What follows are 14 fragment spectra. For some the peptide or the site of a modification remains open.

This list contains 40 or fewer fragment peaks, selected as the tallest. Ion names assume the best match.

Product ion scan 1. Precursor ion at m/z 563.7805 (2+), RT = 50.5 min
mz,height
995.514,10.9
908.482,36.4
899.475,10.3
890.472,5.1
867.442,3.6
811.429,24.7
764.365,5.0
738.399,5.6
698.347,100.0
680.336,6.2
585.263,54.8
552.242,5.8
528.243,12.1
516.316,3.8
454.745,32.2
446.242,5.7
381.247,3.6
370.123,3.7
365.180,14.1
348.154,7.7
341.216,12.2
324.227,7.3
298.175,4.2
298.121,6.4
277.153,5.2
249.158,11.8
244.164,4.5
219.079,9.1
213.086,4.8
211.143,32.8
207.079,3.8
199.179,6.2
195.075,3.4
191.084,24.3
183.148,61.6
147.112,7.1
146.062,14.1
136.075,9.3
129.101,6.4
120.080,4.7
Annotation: y1 147.112, y2 365.180, y3 528.243, y4 585.263, y5 698.347, y6 811.429, y7 908.482, y7^2 454.745, y8 995.514, b2 219.079, y1-H2O 129.101, y2-NH3 348.154, b3-H2O 298.121, a2 191.084, internal-PI-CO 183.148, internal-PI 211.143, internal-SPI 298.175, internal-PIL 324.227, internal-PILG 381.247, internal-LGYW(diox) 552.242, imm. Y 136.075
Matches:
#1 MSPILGYW(diox)K [probable, 90%]
Monoisotopic mass: 1125.5529 Da; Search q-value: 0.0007; From protein: Glutathione S-transferase class-mu 26 kDa isozyme (P08515); Taxon: Schistosoma japonicum; Order not shown by the fragments: none

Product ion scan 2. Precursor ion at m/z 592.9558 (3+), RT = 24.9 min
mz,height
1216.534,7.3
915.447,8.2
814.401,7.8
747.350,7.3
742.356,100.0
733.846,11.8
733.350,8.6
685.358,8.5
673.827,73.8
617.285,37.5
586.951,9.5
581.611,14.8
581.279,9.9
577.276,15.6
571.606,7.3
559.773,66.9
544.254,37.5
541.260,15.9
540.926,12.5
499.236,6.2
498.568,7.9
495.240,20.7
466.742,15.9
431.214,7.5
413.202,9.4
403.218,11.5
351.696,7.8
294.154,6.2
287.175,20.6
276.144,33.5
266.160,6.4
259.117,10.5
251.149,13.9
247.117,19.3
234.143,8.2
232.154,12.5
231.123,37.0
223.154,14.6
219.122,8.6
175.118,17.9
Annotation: y1 175.118, y4^2 287.175, y5^2 351.696, y7^2 466.742, y9^2 559.773, y10^2 617.285, y11^2 673.827, y12^2 742.356, y12^3 495.240, y13^3 540.926, b2 294.154, b3 431.214, y5-NH3 685.358, y6-NH3 814.401, y7-NH3 915.447, y10-NH3 1216.534, y12-H2O^2 733.350, y12-NH3^2 733.846, b2-H2O 276.144, b3-H2O 413.202, a2 266.160, a3 403.218, precursor-H2O^3 586.951, internal-HL-CO 223.154, internal-HL 251.149, y13^3 isotope 541.260
Matches:
#1 (fo)-KHHLDGETEEERIR [likely, 80%]
#2 K(fo)HHLDGETEEERIR [unlikely, 10%]
From protein: Glutathione S-transferase Mu 1 (Gstm1, P10649); Taxon: Mus musculus

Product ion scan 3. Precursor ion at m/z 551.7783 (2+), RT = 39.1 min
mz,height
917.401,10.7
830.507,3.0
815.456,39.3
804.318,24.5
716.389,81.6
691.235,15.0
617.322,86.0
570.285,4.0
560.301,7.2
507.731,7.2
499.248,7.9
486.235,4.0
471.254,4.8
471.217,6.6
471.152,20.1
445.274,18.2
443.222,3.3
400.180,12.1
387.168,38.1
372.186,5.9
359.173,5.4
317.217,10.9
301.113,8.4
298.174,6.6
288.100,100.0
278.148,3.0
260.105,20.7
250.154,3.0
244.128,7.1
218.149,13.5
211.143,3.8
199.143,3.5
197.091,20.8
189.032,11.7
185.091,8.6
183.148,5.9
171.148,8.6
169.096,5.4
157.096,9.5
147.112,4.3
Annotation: y1 147.112, y5 617.322, y6 716.389, y7 815.456, b2 288.100, b3 387.168, b4 486.235, a2 260.105, a3 359.173, internal-VV-CO 171.148, internal-VV 199.143, internal-NEVQ 471.217
Matches:
#1 (ac)-NMVVNEVQK [probable, 90%]
Monoisotopic mass: 1101.5488 Da; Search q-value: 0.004; From protein: Integrin alpha-2 (Itga2, Q62469); Taxon: Mus musculus; Order not shown by the fragments: N1-M2, N5-Q8

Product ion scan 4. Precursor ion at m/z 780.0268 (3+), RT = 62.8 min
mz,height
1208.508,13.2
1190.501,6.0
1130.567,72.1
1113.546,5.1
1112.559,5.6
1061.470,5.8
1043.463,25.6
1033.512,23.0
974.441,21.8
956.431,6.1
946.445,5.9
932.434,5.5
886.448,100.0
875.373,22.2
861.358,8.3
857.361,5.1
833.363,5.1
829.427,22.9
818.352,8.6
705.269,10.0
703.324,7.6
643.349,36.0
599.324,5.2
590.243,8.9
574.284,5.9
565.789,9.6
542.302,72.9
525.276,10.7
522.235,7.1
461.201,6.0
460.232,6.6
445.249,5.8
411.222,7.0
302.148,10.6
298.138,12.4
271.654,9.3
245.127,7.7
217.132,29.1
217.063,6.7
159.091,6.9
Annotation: y4 445.249, y5 542.302, y5^2 271.654, y6 643.349, y7 829.427, y8 886.448, y9 1033.512, y10 1130.567, y10^2 565.789, b4 411.222, b5 574.284, b6 703.324, b7 818.352, b8 875.373, b9 974.441, b10 1061.470, b11 1208.508, y5-NH3 525.276, y10-H2O 1112.559, y10-NH3 1113.546, b8-H2O 857.361, b9-H2O 956.431, b10-H2O 1043.463, b11-H2O 1190.501, a9 946.445, internal-PF-CO 217.132, internal-PF 245.127, internal-PAE 298.138, internal-PFG 302.148, internal-PAEY 461.201, internal-PAEYE 590.243, internal-PAEYED 705.269, imm. W 159.091
Matches:
#1 LPAEYEDGVSM(ox)PFGWTPGVNR [confident, 99%]
Monoisotopic mass: 2337.0736 Da; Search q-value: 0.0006; From protein: Myeloperoxidase (Mpo, P11247); Taxon: Mus musculus; Order not shown by the fragments: L1-E4, G18-R21

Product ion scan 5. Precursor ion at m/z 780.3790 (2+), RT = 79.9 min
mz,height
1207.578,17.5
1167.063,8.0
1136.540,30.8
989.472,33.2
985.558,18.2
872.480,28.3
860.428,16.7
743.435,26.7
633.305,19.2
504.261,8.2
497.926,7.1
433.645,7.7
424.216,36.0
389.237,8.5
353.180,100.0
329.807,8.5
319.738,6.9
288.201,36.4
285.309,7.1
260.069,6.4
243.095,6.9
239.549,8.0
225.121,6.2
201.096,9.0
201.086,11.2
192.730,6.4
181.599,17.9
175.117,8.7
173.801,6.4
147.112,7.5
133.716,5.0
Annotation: y1 147.112, y3 389.237, y4 504.261, y5 633.305, y7 860.428, y8 989.472, y9 1136.540, y10 1207.578, b2 225.121, b3 353.180, b4 424.216
Matches:
#1 (pyro)-ELQAFENIEDEIK [likely, 75%]
#2 none of these [unlikely, 25%]

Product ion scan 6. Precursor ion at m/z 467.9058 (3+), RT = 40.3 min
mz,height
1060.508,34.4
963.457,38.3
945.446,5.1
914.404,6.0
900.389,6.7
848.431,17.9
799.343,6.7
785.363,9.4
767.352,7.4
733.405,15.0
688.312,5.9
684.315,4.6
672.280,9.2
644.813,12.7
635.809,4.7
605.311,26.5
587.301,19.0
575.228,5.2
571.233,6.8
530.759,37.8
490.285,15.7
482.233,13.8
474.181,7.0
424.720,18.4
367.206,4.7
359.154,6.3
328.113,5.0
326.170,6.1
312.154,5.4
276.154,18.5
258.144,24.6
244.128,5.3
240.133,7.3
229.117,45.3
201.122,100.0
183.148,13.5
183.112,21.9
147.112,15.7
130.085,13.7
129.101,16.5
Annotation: y1 147.112, y2 276.154, y4 490.285, y5 605.311, y6 733.405, y6^2 367.206, y7 848.431, y7^2 424.720, y8 963.457, y8^2 482.233, y9 1060.508, y9^2 530.759, y10^2 587.301, y11^2 644.813, b2 229.117, y1-H2O 129.101, y1-NH3 130.085, y2-H2O 258.144, y8-H2O 945.446, y11-H2O^2 635.809, a2 201.122, internal-DK 244.128, internal-DLP 326.170, internal-PDD 328.113, internal-DDK 359.154, internal-DDKD 474.181, internal-PDDKD 571.233, internal-PDDKDT 672.280
Matches:
#1 LDLPDDKDTIEK [likely, 75%]
#2 none of these [unlikely, 25%]

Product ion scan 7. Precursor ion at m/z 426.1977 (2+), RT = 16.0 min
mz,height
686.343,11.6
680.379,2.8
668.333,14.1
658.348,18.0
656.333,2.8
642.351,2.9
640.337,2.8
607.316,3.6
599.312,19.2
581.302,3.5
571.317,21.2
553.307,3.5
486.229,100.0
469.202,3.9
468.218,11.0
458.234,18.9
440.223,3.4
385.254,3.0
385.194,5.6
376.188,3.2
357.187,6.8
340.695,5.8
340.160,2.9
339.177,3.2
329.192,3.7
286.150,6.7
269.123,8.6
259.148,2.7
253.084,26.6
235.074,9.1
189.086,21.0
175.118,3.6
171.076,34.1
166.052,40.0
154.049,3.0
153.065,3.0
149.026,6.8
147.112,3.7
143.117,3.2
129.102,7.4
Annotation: y1 166.052, y2 253.084, b2 286.150, b3 357.187, b4 486.229, b5 599.312, b6 686.343, y2-CH4SO 189.086, y2-H2O 235.074, b2-NH3 269.123, b3-H2O 339.177, b3-NH3 340.160, b4-H2O 468.218, b4-NH3 469.202, b5-H2O 581.302, b6-H2O 668.333, a3 329.192, a4 458.234, a5 571.317, a6 658.348
Matches:
#1 ERAEISM(ox) [confident, 99%]
Monoisotopic mass: 850.3855 Da; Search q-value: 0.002; From protein: Glutathione S-transferase class-mu 26 kDa isozyme (P08515); Taxon: Schistosoma japonicum; Order not shown by the fragments: E1-R2

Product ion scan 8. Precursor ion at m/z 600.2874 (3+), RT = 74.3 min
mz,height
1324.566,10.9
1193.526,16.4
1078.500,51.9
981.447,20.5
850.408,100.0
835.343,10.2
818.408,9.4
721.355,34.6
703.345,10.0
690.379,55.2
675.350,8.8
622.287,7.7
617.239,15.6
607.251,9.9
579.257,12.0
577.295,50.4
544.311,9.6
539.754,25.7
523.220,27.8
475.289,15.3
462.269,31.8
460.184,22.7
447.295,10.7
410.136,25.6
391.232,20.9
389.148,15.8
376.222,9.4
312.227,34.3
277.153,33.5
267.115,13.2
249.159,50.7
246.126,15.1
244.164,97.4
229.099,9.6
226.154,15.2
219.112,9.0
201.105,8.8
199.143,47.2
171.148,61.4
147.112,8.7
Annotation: y1 147.112, y2 244.164, y3 391.232, y4 462.269, y5 577.295, y6 690.379, y7 850.408, y8 981.447, y9 1078.500, y9^2 539.754, y10 1193.526, y11 1324.566, b2 199.143, b3 312.227, b4 475.289, b6 721.355, b7 818.408, y2-H2O 226.154, b6-H2O 703.345, a2 171.148, a4 447.295, internal-PM-CO 201.105, internal-AF 219.112, internal-PM 229.099, internal-LY-CO 249.159, internal-LY 277.153, internal-VLY 376.222, internal-C(cam)LD 389.148, internal-YMD 410.136, internal-C(cam)LDA 460.184, internal-LYMD 523.220, internal-PMC(cam)LD 617.239
Matches:
#1 VVLYMDPMC(cam)LDAFPK [confident, 99%]
Monoisotopic mass: 1797.8504 Da; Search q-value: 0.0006; From protein: Glutathione S-transferase class-mu 26 kDa isozyme (P08515); Taxon: Schistosoma japonicum; Order not shown by the fragments: none

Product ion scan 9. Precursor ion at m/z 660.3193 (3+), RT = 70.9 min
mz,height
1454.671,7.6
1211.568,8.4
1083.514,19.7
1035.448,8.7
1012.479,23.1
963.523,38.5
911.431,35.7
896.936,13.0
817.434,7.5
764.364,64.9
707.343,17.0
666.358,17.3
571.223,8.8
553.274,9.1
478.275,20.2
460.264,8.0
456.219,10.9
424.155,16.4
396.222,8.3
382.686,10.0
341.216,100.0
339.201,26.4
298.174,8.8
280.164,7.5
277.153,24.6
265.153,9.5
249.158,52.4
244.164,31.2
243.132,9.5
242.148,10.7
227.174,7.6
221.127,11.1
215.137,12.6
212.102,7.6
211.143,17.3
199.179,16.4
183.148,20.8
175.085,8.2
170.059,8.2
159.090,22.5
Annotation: y2 244.164, y3 341.216, y4 478.275, y7 707.343, y8 764.364, y8^2 382.686, y9 911.431, y9^2 456.219, y10 1012.479, y11 1083.514, y12 1211.568, y14 1454.671, y17^2 896.936, y4-H2O 460.264, internal-PL-CO 183.148, internal-PL 211.143, internal-LQ 242.148, internal-PLQ 339.201, internal-PLQG 396.222, imm. W 159.090
Matches:
#1 WPLQGWQATFGGGDHPPK [confident, 99%]
Monoisotopic mass: 1977.9486 Da; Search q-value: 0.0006; From protein: Glutathione S-transferase class-mu 26 kDa isozyme (P08515); Taxon: Schistosoma japonicum; Order not shown by the fragments: P2-Q4, G5-W6, G12-D14, P17-K18

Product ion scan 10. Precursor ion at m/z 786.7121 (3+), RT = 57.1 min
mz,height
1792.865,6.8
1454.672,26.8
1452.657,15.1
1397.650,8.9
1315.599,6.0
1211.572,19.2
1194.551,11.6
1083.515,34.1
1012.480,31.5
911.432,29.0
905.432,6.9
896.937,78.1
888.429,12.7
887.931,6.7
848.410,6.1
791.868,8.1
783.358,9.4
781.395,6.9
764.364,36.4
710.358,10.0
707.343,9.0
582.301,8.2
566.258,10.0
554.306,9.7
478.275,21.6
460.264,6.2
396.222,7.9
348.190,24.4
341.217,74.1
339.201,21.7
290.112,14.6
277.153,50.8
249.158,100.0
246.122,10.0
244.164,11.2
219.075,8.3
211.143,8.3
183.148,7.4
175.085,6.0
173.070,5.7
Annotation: y2 244.164, y3 341.217, y4 478.275, y7 707.343, y8 764.364, y9 911.432, y10 1012.480, y11 1083.515, y12 1211.572, y13 1397.650, y14 1454.672, y15^2 791.868, y16^2 848.410, y17 1792.865, y17^2 896.937, b2 277.153, b3 348.190, b4 566.258, y4-H2O 460.264, y12-NH3 1194.551, y15-NH3^2 783.358, y17-H2O^2 887.931, y17-NH3^2 888.429, a2 249.158, internal-PL-CO 183.148, internal-PL 211.143, internal-AW(diox) 290.112, internal-PLQ 339.201, internal-PLQG 396.222, internal-PLQGW 582.301, internal-PLQGWQ 710.358
Matches:
#1 YIAW(diox)PLQGWQATFGGGDHPPK [probable, 90%]
Monoisotopic mass: 2357.1229 Da; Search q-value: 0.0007; From protein: Glutathione S-transferase class-mu 26 kDa isozyme (P08515); Taxon: Schistosoma japonicum; Order not shown by the fragments: Y1-I2, G15-D17, P20-K21

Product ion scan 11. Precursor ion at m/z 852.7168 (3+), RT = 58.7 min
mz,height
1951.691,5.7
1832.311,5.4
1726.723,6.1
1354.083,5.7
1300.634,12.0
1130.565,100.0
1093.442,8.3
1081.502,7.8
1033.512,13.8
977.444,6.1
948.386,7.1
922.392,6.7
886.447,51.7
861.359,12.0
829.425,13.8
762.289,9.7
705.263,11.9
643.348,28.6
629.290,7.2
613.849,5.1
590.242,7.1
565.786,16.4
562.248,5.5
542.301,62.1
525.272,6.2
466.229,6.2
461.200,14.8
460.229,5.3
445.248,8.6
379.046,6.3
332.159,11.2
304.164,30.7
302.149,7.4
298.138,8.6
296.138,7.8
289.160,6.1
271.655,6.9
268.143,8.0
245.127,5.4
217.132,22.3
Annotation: y2 289.160, y4 445.248, y5 542.301, y5^2 271.655, y6 643.348, y7 829.425, y8 886.447, y9 1033.512, y10 1130.565, y10^2 565.786, b2 332.159, b5 629.290, b9 1093.442, y5-NH3 525.272, y12-CH4SO 1300.634, a2 304.164, internal-PF-CO 217.132, internal-PF 245.127, internal-PAE 298.138, internal-PFG 302.149, internal-PAEY 461.200, internal-PAEYE 590.242, internal-PAEYED 705.263
Matches:
#1 W(diox)LPAEYEDGVSM(ox)PFGWTPGVNR [probable, 85%]
#2 none of these [unlikely, 15%]
Monoisotopic mass: 2555.1427 Da; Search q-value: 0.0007; From protein: Myeloperoxidase (Mpo, P11247); Taxon: Mus musculus; Order not shown by the fragments: W1-L2, P3-E5, Y6-G9, V10-M12, G19-V20, N21-R22

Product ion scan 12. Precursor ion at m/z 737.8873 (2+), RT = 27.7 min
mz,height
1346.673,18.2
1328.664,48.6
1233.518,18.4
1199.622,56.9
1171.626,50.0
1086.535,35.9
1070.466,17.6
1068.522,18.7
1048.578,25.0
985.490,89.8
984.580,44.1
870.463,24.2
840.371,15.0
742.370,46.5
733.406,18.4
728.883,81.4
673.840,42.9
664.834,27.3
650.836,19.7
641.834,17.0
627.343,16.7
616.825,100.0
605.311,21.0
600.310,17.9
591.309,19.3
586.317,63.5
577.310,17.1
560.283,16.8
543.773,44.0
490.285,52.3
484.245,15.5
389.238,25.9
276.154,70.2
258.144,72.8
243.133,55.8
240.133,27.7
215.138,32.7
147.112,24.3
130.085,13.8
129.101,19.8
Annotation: -
Matches: no reliable match

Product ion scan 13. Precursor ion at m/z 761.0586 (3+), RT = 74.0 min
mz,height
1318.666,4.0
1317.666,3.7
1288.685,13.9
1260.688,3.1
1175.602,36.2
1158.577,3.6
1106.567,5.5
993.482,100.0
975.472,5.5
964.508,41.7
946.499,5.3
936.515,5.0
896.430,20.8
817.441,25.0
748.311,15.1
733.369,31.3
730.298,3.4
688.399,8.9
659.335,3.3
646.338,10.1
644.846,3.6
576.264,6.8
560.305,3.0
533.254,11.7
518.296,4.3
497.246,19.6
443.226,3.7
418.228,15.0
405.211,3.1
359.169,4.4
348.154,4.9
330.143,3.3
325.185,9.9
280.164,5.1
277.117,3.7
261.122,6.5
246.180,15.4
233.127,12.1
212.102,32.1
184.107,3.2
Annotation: y2 246.180, y4 418.228, y5 533.254, y6 646.338, y8 896.430, y9 993.482, y9^2 497.246, y10 1106.567, y12 1317.666, y12^2 659.335, b3 405.211, b4 518.296, b6 688.399, b7 817.441, b8 964.508, b10 1175.602, b11 1288.685, b11^2 644.846, y9-H2O 975.472, b8-H2O 946.499, b10-NH3 1158.577, a8 936.515, a11 1260.688, internal-PN-CO 184.107, internal-PN 212.102, internal-FE 277.117, internal-PNL 325.185, internal-PSY-H2O 330.143, internal-PSY 348.154, internal-FPN 359.169, internal-PSYID 576.264, y12 isotope 1318.666
Matches:
#1 KFELGLEFPNLPSYIDGDVK [likely, 75%]
#2 none of these [unlikely, 25%]

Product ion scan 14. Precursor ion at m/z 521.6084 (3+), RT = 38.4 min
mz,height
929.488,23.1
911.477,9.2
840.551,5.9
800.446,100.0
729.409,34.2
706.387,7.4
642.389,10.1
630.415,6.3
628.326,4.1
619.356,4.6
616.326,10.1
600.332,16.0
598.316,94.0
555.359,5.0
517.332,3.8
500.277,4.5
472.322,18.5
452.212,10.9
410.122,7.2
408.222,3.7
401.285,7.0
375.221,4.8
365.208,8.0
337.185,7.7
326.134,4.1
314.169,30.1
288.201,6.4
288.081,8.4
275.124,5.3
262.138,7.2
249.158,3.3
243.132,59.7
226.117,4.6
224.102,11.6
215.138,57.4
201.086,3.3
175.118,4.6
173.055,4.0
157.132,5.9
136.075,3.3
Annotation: y1 175.118, y2 288.201, y3 401.285, y4 472.322, y5 619.356, y6 706.387, b2 173.055, b3 288.081, b6 628.326, y5-CH4SO 555.359, y6-CH4SO 642.389, a6 600.332, precursor-CH4SO^3 500.277
Matches:
#1 DGDVKLTQSM(ox)AIIR [probable, 90%]
Monoisotopic mass: 1561.8134 Da; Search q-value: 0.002; From protein: Glutathione S-transferase class-mu 26 kDa isozyme (P08515); Taxon: Schistosoma japonicum; Order not shown by the fragments: D1-G2, V4-L6, T7-Q8

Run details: Source species: Mus musculus. The study asks how the Rac-GEF Tiam1 controls neutrophil adhesion, migration and effector responses. Proteins binding nucleotide-free GST-Rac1-G15A were pulled down from fMLP-stimulated wild type and Tiam1 knockout mouse neutrophils and identified by mass spectrometry. Recorded for this sample: material: neutrophils; treatment: fMLP; bait GST-Rac1-G15A; extract: GST-Rac1-G15A pull-down, high-pH reversed-phase fractions. Peptides were produced with trypsin as the protease. The spectra come from Orbitrap Fusion Lumos, and fragmentation was by HCD.